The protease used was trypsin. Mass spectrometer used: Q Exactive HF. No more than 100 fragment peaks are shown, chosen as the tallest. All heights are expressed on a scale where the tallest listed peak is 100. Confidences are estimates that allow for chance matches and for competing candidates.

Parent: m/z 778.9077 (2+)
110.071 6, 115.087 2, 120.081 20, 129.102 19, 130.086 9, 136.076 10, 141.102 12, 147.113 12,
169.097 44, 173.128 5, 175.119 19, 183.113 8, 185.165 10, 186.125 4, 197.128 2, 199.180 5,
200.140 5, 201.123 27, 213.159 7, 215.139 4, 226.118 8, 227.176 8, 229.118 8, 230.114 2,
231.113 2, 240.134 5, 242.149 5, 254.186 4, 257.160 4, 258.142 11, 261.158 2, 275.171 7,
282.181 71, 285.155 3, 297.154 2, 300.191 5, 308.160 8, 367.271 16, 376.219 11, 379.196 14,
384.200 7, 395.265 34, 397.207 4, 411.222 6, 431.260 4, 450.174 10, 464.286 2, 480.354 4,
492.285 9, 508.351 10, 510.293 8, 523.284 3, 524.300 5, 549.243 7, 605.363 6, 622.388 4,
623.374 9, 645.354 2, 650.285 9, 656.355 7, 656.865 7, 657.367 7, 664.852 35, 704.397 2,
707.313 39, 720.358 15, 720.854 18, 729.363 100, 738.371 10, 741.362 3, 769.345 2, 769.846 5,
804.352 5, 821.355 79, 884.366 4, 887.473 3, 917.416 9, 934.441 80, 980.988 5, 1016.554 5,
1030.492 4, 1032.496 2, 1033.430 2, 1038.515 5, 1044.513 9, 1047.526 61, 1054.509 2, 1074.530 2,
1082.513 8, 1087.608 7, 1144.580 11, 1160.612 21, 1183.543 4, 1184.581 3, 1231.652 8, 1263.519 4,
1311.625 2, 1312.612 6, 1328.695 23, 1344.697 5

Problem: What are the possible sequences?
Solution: EVPALLLNGTVC(+57.02)DR
Posterior probability: 99%
Also possible: none found

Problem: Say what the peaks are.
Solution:
| m/z | ion |
|---|---|
| 175.119 | y1 |
| 450.174 | y3 |
| 549.243 | y4 |
| 650.285 | y5 |
| 707.313 | y6 |
| 821.355 | y7 |
| 934.441 | y8 |
| 1047.526 | y9 |
| 1160.612 | y10 |
| 1231.652 | y11 |
| 1328.695 | y12 |
| 664.852 | y12^2 |
| 229.118 | b2 |
| 397.207 | b4 |
| 510.293 | b5 |
| 623.374 | b6 |
| 917.416 | y8-17 |
| 1030.492 | y9-17 |
| 308.160 | b3-18 |
| 379.196 | b4-18 |
| 492.285 | b5-18 |
| 605.363 | b6-18 |
| 201.123 | a2 |
| 141.102 | int PA-28 |
| 169.097 | int PA |
| 197.128 | int VP |
| 199.180 | int LL-28 |
| 227.176 | int LL |
| 240.134 | int GTV-18 |
| 258.142 | int GTV |
| 282.181 | int PAL |
| 285.155 | int LNG |
| 395.265 | int PALL |
| 508.351 | int PALLL |
| 622.388 | int PALLLN |
Likely also present: LVSIGAEEIVDGNLK [z=2] - y1 147.113, b2 213.159, b3 300.191, y4 431.260, y6 645.354, y11 1144.580, y13 1344.697